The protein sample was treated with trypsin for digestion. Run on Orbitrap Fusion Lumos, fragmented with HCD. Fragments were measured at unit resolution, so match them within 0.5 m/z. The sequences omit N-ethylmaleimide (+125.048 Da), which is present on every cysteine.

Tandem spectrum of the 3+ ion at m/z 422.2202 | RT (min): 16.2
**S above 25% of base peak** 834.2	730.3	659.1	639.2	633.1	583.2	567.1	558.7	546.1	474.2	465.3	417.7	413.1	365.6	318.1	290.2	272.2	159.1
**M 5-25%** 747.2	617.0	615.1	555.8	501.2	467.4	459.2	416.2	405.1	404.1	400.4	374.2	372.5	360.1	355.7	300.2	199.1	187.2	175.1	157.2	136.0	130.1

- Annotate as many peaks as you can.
  159.1 -> W immonium, 290.2 -> a2, 318.1 -> b2, 360.1 -> y3, 374.2 -> y7(2+), 404.1 -> b7(2+), 413.1 -> b3-H2O, 416.2 -> precursor-H2O(3+), 417.7 -> y8(2+), 459.2 -> y4, 465.3 -> y9-H2O(2+), 474.2 -> y9(2+), 546.1 -> y5, 567.1 -> y10(2+), 633.1 -> y6, 747.2 -> y7, 834.2 -> y8

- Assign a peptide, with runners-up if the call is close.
  MWLSNSSVGRK, probability 99%